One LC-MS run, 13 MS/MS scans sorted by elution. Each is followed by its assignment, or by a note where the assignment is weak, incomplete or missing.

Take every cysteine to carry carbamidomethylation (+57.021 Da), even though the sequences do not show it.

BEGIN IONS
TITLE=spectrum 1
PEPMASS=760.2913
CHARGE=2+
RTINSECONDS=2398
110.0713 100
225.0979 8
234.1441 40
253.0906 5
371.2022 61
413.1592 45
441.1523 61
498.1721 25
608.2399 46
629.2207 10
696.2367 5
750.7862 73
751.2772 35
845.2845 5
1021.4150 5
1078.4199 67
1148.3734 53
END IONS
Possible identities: {"GMDHGSMEGMDHSK with an M+1 precursor": "probable"}
Modified residues: none; Order not shown by the fragments: G1-D3, S6-E8, G9-D11, S13-K14
Interpreted peaks:
m/z 110.0713: imm(H)
m/z 750.7862: precursor-H2O 2+
m/z 1078.4199: y10
m/z 371.2022: y3
m/z 441.1523: b4
m/z 1148.3734: b11
m/z 608.2399: y11 2+
m/z 413.1592: a4
m/z 234.1441: y2
m/z 751.2772: precursor-NH3 2+
m/z 498.1721: b5
m/z 225.0979: internal HS
m/z 845.2845: b8
m/z 253.0906: internal DH
m/z 1021.4150: y9

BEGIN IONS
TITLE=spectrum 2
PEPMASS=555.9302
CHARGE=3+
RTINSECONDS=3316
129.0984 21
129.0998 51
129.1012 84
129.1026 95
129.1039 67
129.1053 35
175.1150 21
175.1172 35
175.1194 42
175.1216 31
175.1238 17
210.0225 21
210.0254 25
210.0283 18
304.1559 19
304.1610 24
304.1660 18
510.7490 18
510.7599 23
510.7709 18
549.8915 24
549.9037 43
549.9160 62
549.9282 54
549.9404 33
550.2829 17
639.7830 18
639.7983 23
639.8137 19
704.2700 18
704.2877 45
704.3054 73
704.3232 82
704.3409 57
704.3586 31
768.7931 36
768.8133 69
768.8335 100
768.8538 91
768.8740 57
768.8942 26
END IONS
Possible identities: {"KEEEEGFVRCPER with an M+1 precursor": "secure"}
Modified residues: only the fixed ones; Order not shown by the fragments: G6-P11
Interpreted peaks:
m/z 768.8335: y12 2+
m/z 704.3232: y11 2+
m/z 549.9160: precursor-NH3 3+
m/z 175.1194: y1
m/z 304.1610: y2
m/z 639.7983: y10 2+
m/z 510.7599: y8 2+
m/z 304.1660: internal GFV

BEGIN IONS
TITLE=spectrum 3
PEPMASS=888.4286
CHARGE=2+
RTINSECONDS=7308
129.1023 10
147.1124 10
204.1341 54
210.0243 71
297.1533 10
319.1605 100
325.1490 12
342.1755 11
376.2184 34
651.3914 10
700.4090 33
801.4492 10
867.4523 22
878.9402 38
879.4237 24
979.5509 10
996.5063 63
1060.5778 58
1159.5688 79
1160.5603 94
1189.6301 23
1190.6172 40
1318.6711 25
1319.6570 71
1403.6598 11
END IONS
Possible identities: {"LSGNGWYETDFKTGAK with an M+2 precursor": "probable"}
Modified residues: none; Order not shown by the fragments: L1-W6, T9-D10, F11-K12, T13-A15
Interpreted peaks:
m/z 1159.5688: y10
m/z 996.5063: y9
m/z 376.2184: y4
m/z 867.4523: y8
m/z 147.1124: y1
m/z 651.3914: y6
m/z 129.1023: y1-H2O

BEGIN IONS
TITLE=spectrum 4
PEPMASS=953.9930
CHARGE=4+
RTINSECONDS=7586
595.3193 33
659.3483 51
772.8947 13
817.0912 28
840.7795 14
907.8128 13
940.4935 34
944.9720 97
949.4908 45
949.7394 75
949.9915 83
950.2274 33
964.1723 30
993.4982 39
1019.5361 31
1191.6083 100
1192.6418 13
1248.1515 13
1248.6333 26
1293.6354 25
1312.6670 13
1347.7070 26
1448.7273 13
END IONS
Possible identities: {"RHTKPNPMAGVQGGIVEKEAPLHASNVAIFNGETNK with an M+1 precursor": "outside chance", "RHTKPNPMAGVQGGIVEKEAPLHASN(deam)VAIFNGETNK": "outside chance"}
The 1 Da shift has two readings: isotope or deamidation.
Interpreted peaks for the first candidate:
m/z 949.9915: precursor-NH3 4+ M+2
m/z 949.7394: precursor-NH3 4+ M+1
m/z 659.3483: b12 2+
m/z 949.4908: precursor-NH3 4+
m/z 993.4982: y9
m/z 940.4935: b27 3+
m/z 595.3193: b11 2+
m/z 964.1723: b28 3+
m/z 1293.6354: y12
m/z 1248.1515: y24 2+
m/z 772.8947: b15 2+

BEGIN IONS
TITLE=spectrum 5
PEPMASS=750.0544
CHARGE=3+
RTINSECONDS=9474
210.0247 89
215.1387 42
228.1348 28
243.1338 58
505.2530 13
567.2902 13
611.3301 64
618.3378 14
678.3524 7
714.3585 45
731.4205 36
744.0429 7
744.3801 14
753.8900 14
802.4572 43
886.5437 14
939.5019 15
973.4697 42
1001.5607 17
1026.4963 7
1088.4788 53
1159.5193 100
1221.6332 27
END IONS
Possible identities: {"NTHQFIN(deam)GLPANHALLWGSR with an M+1 precursor": "probable"}
Modified residues: deamidation on N7; Order not shown by the fragments: N1-I6, N7-L9, P10-N12, W17-R20
Interpreted peaks:
m/z 611.3301: y11 2+
m/z 714.3585: b13-H2O 2+
m/z 802.4572: y7
m/z 731.4205: y6
m/z 1221.6332: y11
m/z 939.5019: y8
m/z 753.8900: y14 2+
m/z 618.3378: y5
m/z 744.3801: precursor-NH3 3+ M+1
m/z 505.2530: y4
m/z 744.0429: precursor-NH3 3+
m/z 1026.4963: b9

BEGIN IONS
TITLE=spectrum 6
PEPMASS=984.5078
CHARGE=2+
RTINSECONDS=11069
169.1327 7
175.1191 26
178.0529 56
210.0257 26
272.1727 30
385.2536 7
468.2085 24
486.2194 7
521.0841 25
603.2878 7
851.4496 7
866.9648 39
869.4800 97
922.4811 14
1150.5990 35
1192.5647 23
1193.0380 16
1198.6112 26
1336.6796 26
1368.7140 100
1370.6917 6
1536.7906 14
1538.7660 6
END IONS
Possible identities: {"AYPVSLWDIAGQSGHPLR with an M+1 precursor": "probable"}
Modified residues: none; Order not shown by the fragments: A1-Y2, P3-V4, S5-L6, D8-I9, G11-H15, P16-L17
Interpreted peaks:
m/z 866.9648: y16 2+
m/z 1150.5990: y11
m/z 175.1191: y1
m/z 1336.6796: y12
m/z 1536.7906: y14
m/z 922.4811: y9
m/z 851.4496: y8
m/z 385.2536: y3
m/z 1370.6917: b13-H2O

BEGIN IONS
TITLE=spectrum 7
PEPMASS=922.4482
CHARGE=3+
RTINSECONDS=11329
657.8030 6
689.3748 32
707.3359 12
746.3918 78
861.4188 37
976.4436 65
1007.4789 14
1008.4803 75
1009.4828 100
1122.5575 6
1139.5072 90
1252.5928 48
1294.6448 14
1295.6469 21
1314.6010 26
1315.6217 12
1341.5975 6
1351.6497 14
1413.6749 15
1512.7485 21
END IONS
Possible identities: {"LREWGLNNDSEVVLYDDGPGAFAAR with an M+1 precursor": "favoured", "LREWGLDNDSQVVLYDDGPGAFAAR with an M+1 precursor": "outside chance"}
The evidence is split between these peptides.
Interpreted peaks for the first candidate:
m/z 1139.5072: y11
m/z 746.3918: y8
m/z 976.4436: y10
m/z 1252.5928: y12
m/z 861.4188: y9
m/z 689.3748: y7
m/z 1314.6010: b11
m/z 1512.7485: b13
m/z 1413.6749: b12
m/z 1351.6497: y13
m/z 707.3359: b12 2+
m/z 657.8030: b11 2+

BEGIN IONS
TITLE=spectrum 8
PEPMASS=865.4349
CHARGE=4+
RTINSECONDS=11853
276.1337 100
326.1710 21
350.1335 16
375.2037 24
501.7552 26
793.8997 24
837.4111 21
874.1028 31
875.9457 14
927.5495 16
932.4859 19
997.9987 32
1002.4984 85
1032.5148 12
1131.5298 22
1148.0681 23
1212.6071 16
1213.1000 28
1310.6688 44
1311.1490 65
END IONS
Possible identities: {"FQVYGELPVEGGSVMLVDDYGHHPTEVAAVIK with an M+2 precursor": "probable"}
Modified residues: none; Order not shown by the fragments: F1-Q2, Y4-L7, P8-V9, G11-V14, V17-H23, P24-K32
Interpreted peaks:
m/z 276.1337: b2
m/z 1310.6688: y25 2+
m/z 997.9987: y18 2+
m/z 874.1028: y25 3+
m/z 1213.1000: y23 2+ M+1
m/z 375.2037: b3
m/z 1148.0681: y22 2+
m/z 326.1710: internal PVE
m/z 837.4111: b7
m/z 932.4859: y17 2+
m/z 350.1335: internal YGE
m/z 927.5495: y9
m/z 1212.6071: y23 2+
m/z 875.9457: y16 2+

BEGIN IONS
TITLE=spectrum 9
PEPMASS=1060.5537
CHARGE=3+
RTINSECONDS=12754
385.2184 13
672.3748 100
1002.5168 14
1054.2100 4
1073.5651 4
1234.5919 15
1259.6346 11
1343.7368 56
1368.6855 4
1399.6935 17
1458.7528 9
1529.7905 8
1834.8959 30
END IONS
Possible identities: {"KIATAEYDGLGDISTLADPGVVQHLIDTHK with an M+2 precursor": "outside chance", "KIATGEYDALGDISTLADPGVVQHLIDTHK with an M+2 precursor": "outside chance"}
The evidence is split between these peptides.
Interpreted peaks for the first candidate:
m/z 672.3748: y12 2+
m/z 1343.7368: y12
m/z 1834.8959: b18
m/z 1234.5919: b12
m/z 385.2184: y3
m/z 1458.7528: y13
m/z 1529.7905: y14
m/z 1054.2100: precursor-NH3 3+
m/z 1073.5651: y9-NH3

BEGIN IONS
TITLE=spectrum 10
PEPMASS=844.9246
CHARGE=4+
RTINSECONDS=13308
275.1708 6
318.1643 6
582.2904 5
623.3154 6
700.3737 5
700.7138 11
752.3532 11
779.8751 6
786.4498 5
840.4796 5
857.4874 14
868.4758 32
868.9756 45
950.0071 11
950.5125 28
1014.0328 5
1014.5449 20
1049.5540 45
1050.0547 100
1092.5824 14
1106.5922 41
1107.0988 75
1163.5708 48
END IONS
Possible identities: {"VKYNITPEFFVQVGAFEQNPSNLETGNGFK with an M+2 precursor": "uncertain"}
Interpreted peaks:
m/z 1050.0547: b18 2+ M+1
m/z 1163.5708: y11
m/z 1049.5540: b18 2+
m/z 1092.5824: b9
m/z 752.3532: y7
m/z 623.3154: y6
m/z 582.2904: y11 2+

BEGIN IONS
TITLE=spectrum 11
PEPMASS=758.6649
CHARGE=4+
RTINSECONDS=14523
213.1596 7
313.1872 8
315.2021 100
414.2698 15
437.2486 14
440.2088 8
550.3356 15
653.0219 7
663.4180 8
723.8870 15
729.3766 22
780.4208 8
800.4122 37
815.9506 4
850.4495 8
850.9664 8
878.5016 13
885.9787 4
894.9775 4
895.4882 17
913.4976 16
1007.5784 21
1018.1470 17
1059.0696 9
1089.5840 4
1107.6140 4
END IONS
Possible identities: {"AAMHKELLLPNLDIASAVSAALADEAVPAK with an M+2 precursor": "probable"}
Modified residues: none; Order not shown by the fragments: A1-L9, P10-D13, I14-A15, S16-A17, V18-A21, D24-A26, P28-K30
Interpreted peaks:
m/z 315.2021: y3
m/z 800.4122: y8
m/z 729.3766: y7
m/z 1007.5784: b9
m/z 895.4882: y9-H2O
m/z 913.4976: y9
m/z 414.2698: y4
m/z 723.8870: b13 2+
m/z 1059.0696: b21 2+
m/z 894.9775: b17 2+
m/z 815.9506: b15 2+
m/z 885.9787: b17-H2O 2+

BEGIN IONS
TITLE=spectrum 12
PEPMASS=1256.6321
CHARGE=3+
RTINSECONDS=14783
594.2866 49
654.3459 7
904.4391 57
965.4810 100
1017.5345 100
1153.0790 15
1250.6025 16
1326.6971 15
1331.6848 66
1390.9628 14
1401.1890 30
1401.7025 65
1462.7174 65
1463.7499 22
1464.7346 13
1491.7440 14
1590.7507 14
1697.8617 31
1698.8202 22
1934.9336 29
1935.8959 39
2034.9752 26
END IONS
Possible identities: {"GWKPGNPLDPQTTVGALVDTQQ(deam)MNTVLSYIEAGHK with an M+1 precursor": "uncertain", "GWKPGNPLDPQTTVGALVDTQ(deam)QMNTVLSYIEAGHK with an M+1 precursor": "outside chance", "GWKPGNPLDPQTTVGALVDTQQMNTVLSYIEAGHK with an M+2 precursor": "outside chance"}
The 1 Da shift has two readings: isotope or deamidation.
Interpreted peaks for the first candidate:
m/z 965.4810: b9
m/z 1017.5345: y9
m/z 1331.6848: y12
m/z 1462.7174: y13
m/z 1401.7025: y26 2+
m/z 904.4391: y8
m/z 594.2866: internal PGNPLD
m/z 1935.8959: y17
m/z 2034.9752: y18
m/z 1463.7499: a14
m/z 1250.6025: precursor-NH3 3+
m/z 1153.0790: b22 2+
m/z 1491.7440: b14
m/z 654.3459: y6

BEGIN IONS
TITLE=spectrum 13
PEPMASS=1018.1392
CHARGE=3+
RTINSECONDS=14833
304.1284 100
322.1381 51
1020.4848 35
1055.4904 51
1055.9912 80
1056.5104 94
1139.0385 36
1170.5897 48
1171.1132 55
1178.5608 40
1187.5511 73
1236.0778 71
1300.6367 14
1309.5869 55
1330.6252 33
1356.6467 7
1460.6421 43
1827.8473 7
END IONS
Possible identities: {"GTYLFDNGDDKPGVICLSYSWMSDALK": "favoured", "GTYLFDNGDDKPGVICLSYAWM(ox)SDALK": "outside chance", "GTYLFDN(deam)GNDKPGVICLSYSWMSDALK": "outside chance"}
The evidence is split between these peptides.
Interpreted peaks for the first candidate:
m/z 304.1284: b3-H2O
m/z 1187.5511: y10
m/z 1236.0778: y22 2+
m/z 322.1381: b3
m/z 1178.5608: y21 2+
m/z 1300.6367: y11

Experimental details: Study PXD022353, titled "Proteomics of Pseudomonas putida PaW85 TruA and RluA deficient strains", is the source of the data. The sample was prepared from Pseudomonas putida KT2440. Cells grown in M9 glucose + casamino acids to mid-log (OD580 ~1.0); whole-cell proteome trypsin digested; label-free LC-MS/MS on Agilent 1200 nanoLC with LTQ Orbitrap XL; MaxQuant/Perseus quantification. Conditions of this sample: strain: PaW85 (KT2440 isogenic); material: whole cells; genotype: truA deletion; medium: M9 glucose + casamino acids; time: mid-log phase. The peptides come from proteins digested with trypsin. MS instrument: LTQ Orbitrap XL.